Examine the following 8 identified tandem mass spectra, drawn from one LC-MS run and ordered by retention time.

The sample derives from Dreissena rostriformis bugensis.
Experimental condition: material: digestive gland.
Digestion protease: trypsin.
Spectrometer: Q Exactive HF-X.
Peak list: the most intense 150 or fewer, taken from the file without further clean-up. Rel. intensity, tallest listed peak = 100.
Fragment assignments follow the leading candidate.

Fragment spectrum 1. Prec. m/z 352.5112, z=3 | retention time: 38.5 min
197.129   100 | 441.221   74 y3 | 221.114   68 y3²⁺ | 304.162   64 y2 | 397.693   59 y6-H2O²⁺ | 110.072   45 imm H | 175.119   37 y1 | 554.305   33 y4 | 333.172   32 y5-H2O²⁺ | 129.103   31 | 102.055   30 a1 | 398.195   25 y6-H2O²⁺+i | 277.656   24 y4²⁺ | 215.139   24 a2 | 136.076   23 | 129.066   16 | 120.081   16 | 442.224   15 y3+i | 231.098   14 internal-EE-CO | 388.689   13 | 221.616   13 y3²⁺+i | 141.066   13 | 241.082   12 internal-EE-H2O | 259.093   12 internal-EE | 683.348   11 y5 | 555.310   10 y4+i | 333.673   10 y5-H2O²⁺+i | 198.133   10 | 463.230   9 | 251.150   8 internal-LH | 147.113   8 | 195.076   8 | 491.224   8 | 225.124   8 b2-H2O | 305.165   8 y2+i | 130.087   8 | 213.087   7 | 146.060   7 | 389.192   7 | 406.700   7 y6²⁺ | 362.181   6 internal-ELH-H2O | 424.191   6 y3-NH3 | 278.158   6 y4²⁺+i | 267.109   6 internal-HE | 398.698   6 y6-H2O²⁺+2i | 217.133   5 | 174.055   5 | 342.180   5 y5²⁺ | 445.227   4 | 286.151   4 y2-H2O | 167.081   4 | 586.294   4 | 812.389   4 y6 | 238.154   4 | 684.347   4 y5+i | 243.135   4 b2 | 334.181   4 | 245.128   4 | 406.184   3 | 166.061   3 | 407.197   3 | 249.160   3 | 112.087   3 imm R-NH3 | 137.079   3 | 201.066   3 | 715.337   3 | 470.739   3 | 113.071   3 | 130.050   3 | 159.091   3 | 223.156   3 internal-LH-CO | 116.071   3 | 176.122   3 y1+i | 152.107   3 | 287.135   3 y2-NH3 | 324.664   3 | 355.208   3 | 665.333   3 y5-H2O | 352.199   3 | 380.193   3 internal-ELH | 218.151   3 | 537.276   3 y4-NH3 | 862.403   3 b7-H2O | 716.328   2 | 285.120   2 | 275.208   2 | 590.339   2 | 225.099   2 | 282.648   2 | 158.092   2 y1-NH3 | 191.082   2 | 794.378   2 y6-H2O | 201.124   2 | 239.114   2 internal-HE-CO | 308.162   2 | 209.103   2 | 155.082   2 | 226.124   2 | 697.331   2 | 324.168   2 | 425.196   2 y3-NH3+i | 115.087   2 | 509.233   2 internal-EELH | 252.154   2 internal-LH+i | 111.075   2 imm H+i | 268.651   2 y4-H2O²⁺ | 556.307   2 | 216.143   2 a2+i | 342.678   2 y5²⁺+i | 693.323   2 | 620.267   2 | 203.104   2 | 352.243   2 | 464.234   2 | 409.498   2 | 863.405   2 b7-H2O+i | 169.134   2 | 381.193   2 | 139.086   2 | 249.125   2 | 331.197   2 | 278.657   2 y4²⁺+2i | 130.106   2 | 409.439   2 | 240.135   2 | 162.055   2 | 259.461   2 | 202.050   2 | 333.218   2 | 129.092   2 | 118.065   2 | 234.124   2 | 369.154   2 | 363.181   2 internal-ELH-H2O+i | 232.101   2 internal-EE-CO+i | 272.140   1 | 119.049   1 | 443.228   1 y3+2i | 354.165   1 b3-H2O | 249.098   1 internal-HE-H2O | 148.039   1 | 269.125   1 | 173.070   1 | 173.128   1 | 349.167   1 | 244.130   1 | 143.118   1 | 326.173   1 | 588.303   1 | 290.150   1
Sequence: ELEELHER picked at isotope +1, secure
Elemental formula: C44H71N13O17 | Cleavages seen: 6 of 7 | Order not fixed by the main ion series: E1-L2

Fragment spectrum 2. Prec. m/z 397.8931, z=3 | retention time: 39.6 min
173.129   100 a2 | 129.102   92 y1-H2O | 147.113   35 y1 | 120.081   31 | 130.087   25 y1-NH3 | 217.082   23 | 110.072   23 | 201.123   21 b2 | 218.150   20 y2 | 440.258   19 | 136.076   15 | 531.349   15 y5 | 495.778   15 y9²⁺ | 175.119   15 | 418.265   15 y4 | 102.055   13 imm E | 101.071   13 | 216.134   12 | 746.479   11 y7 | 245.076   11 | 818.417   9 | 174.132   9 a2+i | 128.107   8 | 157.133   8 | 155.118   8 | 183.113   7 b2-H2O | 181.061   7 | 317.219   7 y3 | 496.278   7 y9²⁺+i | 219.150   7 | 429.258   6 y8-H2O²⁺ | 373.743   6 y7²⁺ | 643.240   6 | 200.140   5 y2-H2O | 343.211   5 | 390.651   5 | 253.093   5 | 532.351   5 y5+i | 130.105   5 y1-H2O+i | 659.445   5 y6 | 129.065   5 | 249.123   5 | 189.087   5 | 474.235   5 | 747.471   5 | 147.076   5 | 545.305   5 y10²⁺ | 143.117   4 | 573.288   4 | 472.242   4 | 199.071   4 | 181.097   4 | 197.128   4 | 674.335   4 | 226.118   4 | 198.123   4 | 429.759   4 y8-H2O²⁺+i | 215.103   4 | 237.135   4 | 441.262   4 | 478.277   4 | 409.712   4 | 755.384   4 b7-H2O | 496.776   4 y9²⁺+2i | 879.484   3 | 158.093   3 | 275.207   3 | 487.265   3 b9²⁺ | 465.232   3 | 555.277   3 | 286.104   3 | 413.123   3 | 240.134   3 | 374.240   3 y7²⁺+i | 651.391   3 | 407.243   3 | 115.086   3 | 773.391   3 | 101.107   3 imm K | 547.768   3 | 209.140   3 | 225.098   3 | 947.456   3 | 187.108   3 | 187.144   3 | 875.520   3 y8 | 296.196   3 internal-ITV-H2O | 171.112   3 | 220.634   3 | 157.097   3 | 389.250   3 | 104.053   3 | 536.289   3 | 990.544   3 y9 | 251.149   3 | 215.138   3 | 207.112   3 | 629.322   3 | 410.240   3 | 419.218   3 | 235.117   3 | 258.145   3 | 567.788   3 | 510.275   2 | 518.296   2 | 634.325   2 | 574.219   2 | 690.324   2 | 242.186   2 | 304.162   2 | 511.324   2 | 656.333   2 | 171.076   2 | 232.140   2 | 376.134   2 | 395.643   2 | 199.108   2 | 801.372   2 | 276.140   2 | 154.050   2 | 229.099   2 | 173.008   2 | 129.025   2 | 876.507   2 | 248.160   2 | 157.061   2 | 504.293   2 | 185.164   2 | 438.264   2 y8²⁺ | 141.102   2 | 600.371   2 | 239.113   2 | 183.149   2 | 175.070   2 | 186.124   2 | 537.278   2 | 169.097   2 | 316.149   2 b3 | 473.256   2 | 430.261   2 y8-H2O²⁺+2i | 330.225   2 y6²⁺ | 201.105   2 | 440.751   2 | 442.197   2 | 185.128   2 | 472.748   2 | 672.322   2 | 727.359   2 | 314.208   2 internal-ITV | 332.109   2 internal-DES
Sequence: TVDESKITVAK picked at isotope +1, secure
Elemental formula: C51H91N13O19 | Cleavages seen: 10 of 10 | Order not fixed by the main ion series: none

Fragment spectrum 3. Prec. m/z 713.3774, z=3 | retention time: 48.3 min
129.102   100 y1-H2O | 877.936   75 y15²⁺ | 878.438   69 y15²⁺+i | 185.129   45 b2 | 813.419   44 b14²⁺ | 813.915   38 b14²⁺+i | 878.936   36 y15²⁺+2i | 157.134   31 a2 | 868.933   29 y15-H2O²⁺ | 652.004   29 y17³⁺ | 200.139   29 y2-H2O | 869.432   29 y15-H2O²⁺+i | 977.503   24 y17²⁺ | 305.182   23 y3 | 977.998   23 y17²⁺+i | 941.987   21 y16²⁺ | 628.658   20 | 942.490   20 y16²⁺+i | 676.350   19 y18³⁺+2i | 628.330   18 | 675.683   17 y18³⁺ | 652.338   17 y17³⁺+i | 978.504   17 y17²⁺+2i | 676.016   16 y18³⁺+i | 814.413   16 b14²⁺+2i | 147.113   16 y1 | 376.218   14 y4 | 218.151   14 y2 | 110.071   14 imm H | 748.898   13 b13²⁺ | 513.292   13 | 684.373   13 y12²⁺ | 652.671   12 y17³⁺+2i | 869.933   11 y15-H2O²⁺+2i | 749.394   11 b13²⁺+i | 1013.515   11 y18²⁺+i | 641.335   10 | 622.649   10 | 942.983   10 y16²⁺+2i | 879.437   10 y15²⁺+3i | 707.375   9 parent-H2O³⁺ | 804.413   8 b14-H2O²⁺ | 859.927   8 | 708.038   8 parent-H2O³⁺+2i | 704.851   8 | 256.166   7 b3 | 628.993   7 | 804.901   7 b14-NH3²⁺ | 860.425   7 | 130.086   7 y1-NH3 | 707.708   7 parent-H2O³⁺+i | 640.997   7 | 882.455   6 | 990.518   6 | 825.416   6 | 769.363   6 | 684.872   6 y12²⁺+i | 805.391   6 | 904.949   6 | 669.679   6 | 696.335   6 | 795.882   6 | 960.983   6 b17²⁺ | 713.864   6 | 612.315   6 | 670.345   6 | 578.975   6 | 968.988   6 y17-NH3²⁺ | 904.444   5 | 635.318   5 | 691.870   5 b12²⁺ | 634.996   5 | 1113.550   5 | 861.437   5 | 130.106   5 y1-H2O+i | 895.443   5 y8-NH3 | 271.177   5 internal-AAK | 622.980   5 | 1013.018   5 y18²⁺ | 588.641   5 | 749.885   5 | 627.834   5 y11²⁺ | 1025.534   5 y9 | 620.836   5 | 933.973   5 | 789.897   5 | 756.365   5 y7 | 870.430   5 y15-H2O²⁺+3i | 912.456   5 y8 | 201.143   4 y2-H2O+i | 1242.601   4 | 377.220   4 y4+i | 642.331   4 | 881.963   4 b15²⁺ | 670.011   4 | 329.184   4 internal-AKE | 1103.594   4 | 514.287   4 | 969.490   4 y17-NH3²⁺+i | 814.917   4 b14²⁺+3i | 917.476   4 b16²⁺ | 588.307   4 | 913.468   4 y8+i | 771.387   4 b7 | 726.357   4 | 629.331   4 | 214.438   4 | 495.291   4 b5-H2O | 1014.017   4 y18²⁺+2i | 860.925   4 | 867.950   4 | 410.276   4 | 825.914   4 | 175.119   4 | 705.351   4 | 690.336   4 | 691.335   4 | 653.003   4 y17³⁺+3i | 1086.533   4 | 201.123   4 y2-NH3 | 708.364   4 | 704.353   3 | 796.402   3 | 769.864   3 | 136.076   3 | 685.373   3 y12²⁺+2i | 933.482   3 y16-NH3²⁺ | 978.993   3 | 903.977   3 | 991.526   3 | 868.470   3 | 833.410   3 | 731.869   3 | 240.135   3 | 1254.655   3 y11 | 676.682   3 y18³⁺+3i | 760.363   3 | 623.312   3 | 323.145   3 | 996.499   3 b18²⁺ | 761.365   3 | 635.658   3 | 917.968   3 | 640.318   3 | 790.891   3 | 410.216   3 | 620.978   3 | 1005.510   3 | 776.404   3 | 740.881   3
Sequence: LAAKEEELTQLK(fo)NEHASAK, probable
Elemental formula: C91H152N26O33 | Mass error: +4.1 ppm | Cleavages seen: 15 of 18 | Order not fixed by the main ion series: T9-Q10

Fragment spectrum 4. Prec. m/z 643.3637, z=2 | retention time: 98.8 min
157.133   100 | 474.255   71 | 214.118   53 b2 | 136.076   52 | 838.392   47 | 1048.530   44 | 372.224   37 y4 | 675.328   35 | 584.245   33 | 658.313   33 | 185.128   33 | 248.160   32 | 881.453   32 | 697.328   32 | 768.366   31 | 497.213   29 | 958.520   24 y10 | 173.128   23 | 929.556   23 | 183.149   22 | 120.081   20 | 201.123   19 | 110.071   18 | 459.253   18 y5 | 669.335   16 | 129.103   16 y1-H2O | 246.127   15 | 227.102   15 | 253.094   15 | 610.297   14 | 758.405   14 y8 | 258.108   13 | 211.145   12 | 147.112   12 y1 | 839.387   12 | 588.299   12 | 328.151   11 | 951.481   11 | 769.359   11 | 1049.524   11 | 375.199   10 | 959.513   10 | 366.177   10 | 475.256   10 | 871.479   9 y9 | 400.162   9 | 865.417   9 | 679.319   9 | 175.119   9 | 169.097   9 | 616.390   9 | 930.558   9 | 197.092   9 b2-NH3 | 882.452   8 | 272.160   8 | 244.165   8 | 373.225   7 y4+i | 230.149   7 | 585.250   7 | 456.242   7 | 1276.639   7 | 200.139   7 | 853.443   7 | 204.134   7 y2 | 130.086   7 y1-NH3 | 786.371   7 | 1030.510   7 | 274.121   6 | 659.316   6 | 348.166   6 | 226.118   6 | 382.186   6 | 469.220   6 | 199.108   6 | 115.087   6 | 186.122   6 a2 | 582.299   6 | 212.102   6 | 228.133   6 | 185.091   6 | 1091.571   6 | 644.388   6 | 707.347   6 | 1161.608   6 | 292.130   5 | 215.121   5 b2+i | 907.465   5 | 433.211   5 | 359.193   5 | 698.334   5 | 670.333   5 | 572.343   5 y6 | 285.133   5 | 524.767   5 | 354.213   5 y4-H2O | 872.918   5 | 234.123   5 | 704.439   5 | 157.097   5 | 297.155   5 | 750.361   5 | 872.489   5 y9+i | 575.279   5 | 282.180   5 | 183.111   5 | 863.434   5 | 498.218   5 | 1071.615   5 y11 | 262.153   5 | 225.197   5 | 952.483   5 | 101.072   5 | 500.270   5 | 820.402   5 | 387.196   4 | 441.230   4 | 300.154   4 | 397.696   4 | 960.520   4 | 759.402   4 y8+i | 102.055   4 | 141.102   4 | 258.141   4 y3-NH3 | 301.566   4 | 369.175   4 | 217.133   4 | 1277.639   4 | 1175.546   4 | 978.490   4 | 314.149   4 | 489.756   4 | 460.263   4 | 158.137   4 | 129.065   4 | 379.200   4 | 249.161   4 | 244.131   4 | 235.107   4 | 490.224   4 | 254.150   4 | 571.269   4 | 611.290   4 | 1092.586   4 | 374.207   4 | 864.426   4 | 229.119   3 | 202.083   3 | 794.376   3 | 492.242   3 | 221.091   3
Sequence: VNISLDALSPAGK picked at isotope +1, probable
Elemental formula: C56H97N15O19 | Cleavages seen: 9 of 12 | Order not fixed by the main ion series: V1-N2, D6-A7, P10-A11

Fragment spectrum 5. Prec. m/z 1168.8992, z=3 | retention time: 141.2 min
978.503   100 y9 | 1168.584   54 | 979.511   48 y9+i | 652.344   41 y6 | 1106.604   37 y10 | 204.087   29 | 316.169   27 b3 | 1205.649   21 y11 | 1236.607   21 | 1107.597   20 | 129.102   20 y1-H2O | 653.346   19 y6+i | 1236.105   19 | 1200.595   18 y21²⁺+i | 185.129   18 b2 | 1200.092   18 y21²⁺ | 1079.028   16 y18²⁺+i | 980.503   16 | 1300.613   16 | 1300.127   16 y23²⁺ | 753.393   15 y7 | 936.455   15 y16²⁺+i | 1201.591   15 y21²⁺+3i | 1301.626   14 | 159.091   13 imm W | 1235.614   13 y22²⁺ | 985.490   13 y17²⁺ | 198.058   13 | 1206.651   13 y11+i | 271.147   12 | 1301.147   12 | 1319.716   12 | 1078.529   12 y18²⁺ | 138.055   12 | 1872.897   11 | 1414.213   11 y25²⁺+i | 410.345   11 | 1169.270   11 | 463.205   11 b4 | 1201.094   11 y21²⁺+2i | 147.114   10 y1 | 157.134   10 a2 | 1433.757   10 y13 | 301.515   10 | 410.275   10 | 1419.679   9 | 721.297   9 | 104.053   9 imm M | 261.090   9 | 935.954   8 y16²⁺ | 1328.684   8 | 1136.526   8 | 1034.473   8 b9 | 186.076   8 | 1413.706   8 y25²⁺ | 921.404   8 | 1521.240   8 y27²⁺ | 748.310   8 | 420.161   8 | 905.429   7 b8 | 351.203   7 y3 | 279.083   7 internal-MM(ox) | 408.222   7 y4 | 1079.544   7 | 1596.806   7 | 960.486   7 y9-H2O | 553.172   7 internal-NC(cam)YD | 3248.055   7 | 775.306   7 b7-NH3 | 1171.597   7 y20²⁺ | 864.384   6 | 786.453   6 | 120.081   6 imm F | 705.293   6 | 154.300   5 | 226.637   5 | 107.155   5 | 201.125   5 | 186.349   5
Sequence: ALMM(ox)SQNLEAGSVWVNC(cam)YDIVKPQTPFGGFK picked at isotope +1, secure
Elemental formula: C157H239N39O46S3 | Cleavages seen: 20 of 30 | Order not fixed by the main ion series: A1-L2, S5-Q6, N7-L8, S12-V13, N16-Y18, D19-I20, P23-Q24, P26-F27, G29-F30

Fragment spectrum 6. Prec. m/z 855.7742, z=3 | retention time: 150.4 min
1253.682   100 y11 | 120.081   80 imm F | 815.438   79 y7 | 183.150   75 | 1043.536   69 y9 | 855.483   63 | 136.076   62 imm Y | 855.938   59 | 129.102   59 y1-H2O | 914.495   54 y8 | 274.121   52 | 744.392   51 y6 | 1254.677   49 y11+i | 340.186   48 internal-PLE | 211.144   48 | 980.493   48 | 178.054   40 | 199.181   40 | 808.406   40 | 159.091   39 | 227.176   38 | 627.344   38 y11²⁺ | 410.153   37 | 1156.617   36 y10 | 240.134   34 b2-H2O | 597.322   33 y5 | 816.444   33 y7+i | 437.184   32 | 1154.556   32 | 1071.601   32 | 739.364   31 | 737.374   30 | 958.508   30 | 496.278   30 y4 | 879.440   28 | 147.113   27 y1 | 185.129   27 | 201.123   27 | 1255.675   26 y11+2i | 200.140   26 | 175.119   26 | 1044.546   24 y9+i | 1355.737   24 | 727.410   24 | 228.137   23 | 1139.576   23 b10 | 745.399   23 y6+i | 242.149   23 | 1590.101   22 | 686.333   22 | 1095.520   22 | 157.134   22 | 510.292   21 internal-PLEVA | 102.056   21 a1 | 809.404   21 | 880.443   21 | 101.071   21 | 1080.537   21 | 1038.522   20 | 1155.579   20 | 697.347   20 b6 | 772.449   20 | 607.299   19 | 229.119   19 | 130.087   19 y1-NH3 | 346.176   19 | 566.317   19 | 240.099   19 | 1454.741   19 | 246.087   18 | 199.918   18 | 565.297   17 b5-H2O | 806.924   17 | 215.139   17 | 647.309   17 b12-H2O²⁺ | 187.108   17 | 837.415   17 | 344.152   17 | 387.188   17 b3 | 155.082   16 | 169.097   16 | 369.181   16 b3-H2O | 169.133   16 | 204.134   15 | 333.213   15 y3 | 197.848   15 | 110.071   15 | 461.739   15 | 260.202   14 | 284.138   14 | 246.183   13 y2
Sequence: EKEPVNLDDVTAPLEVAFTYSVK picked at isotope +1, secure
Elemental formula: C116H182N26O39 | Cleavages seen: 14 of 22 | Order not fixed by the main ion series: E1-E3, P4-N6, L7-V10, T11-A12

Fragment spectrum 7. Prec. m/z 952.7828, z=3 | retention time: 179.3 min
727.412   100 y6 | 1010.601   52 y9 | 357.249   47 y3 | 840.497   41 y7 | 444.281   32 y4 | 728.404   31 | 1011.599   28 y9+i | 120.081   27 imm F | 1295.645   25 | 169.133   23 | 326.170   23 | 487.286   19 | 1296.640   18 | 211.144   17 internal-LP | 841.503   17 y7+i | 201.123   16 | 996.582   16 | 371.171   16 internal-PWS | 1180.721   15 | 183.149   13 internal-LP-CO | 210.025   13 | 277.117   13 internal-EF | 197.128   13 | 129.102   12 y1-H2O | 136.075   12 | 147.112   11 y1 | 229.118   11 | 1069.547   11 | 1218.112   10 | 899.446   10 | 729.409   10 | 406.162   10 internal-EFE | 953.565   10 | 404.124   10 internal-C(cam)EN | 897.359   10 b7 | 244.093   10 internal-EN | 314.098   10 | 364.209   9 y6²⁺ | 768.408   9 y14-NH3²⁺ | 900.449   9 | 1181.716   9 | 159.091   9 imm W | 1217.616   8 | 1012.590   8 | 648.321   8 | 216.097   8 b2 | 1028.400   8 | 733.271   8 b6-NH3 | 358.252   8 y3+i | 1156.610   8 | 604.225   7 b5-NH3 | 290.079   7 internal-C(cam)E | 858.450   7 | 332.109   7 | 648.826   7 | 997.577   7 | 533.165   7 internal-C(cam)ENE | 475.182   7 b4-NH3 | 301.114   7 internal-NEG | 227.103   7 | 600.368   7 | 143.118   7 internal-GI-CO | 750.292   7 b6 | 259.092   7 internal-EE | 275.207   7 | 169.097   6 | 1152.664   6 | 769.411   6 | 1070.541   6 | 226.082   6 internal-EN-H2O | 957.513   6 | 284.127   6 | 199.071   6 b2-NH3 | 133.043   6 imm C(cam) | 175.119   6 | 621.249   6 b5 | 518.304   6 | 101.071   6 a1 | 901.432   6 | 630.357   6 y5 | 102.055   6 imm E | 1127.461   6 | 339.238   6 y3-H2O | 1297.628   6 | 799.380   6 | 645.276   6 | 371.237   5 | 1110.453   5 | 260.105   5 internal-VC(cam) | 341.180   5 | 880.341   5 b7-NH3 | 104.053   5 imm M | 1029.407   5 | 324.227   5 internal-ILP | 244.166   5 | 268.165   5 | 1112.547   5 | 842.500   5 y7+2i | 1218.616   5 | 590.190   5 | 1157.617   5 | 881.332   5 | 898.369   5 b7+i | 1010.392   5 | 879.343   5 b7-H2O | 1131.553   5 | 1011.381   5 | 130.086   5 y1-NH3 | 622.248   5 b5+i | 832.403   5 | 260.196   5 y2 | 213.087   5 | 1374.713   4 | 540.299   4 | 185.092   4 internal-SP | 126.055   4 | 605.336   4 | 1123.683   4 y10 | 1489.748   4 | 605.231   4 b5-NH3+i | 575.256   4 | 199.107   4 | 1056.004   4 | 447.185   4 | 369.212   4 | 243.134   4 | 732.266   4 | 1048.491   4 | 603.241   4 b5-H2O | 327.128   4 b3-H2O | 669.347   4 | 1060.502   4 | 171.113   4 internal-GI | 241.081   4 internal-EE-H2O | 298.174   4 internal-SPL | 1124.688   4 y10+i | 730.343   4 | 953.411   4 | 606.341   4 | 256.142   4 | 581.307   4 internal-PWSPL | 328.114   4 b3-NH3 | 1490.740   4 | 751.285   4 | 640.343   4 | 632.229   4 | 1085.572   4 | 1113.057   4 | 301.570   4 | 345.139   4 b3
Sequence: QSEFEEFM(ox)VC(cam)ENEGIGILPWSPLK picked at isotope +1, secure
Elemental formula: C128H191N29O41S2 | Cleavages seen: 14 of 23 | Order not fixed by the main ion series: Q1-S2, F4-E5, M8-G14, G16-I17

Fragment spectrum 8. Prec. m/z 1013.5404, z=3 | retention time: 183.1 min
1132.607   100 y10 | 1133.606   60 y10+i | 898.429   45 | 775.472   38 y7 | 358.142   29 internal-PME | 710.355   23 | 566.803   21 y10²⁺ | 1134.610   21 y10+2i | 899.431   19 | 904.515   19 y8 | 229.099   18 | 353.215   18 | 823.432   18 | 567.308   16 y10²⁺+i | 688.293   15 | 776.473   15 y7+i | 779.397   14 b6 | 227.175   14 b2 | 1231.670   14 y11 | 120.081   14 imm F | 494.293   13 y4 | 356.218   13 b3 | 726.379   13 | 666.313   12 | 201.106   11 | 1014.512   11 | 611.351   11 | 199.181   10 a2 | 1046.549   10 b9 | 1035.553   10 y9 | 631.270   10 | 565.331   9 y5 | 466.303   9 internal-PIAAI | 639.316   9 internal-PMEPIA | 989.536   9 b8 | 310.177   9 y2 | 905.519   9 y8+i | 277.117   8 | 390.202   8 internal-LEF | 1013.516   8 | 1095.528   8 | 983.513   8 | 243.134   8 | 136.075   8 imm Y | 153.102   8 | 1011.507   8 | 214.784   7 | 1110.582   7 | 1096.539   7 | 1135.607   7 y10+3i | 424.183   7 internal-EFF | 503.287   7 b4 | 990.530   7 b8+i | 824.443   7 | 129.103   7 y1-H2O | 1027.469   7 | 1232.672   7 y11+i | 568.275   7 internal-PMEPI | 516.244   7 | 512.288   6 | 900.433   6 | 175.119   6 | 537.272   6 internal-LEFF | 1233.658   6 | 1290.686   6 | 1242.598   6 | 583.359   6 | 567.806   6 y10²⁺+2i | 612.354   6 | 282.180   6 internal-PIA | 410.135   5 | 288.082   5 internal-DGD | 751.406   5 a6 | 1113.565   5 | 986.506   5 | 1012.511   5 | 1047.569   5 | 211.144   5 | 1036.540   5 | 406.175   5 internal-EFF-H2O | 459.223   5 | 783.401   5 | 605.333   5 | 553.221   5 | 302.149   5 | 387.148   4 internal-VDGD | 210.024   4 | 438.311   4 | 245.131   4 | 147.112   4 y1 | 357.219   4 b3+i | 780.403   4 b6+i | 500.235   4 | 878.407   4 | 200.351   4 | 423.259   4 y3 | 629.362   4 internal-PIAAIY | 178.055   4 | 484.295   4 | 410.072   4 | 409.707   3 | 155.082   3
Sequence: ILEFFEPLGP(ox)FVDGDIVPMEPIAAIYK picked at isotope +2, probable
Elemental formula: C146H218N28O40S | Cleavages seen: 16 of 26 | Order not fixed by the main ion series: F5-E6, P7-L8, P10-I16, P21-I22